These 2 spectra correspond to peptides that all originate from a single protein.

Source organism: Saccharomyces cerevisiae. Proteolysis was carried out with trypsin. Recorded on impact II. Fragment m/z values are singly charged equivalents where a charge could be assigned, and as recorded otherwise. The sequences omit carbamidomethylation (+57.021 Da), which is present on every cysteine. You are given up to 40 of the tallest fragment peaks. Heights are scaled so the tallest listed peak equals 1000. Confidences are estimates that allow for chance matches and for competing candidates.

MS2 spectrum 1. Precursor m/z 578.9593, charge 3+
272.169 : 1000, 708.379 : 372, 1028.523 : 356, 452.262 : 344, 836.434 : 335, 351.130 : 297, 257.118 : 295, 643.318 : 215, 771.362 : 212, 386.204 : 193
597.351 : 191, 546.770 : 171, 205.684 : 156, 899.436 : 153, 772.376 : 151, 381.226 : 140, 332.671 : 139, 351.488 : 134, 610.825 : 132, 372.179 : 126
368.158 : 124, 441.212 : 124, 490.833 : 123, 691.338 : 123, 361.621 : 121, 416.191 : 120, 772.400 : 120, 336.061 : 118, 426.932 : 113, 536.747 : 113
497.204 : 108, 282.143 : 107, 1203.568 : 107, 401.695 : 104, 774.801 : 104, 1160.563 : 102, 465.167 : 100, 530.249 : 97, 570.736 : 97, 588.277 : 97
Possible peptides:
  (pyro)-QRLAQQQQQQQDPR 0.99
Ion assignments:
| m/z | ion |
|---|---|
| 272.169 | y2 |
| 381.226 | b3 |
| 441.212 | y7-H2O++ |
| 452.262 | b4 |
| 643.318 | y5 |
| 708.379 | b6 |
| 771.362 | y6 |
| 772.376 | b13-NH3++ |
| 836.434 | b7 |
| 899.436 | y7 |
| 1203.568 | b10-NH3 |

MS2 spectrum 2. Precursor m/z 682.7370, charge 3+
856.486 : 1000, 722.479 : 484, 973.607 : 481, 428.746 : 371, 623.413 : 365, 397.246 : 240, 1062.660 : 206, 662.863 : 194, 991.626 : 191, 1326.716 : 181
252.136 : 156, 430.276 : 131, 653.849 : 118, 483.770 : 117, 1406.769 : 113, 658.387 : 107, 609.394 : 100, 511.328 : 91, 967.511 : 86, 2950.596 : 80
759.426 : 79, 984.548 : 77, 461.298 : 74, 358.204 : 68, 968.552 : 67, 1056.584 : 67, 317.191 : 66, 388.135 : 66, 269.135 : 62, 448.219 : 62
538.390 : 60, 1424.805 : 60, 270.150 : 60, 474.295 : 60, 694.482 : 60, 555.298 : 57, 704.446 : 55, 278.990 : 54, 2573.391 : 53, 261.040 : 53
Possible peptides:
  SPLVILVPTAAQPTDILAAR 0.99
Ion assignments:
| m/z | ion |
|---|---|
| 317.191 | y3 |
| 397.246 | b4 |
| 428.746 | y8++ |
| 430.276 | y4 |
| 483.770 | y9-H2O++ |
| 555.298 | y11-NH3++ |
| 623.413 | b6 |
| 653.849 | y13-H2O++ |
| 658.387 | y6 |
| 662.863 | y13++ |
| 694.482 | a7 |
| 722.479 | b7 |
| 759.426 | y7 |
| 856.486 | y8 |
| 967.511 | y9-NH3 |
| 973.607 | b10-H2O |
| 984.548 | y9 |
| 991.626 | b10 |
| 1062.660 | b11 |
| 1406.769 | y14-NH3 |

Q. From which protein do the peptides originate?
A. Phosphatidylinositol 4,5-bisphosphate-binding protein SLM1 (SLM1, P40485).

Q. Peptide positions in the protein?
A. QRLAQQQQQQQDPR (162-175), SPLVILVPTAAQPTDILAAR (176-195).

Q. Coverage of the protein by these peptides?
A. Coverage = 34/686 residues = 5%.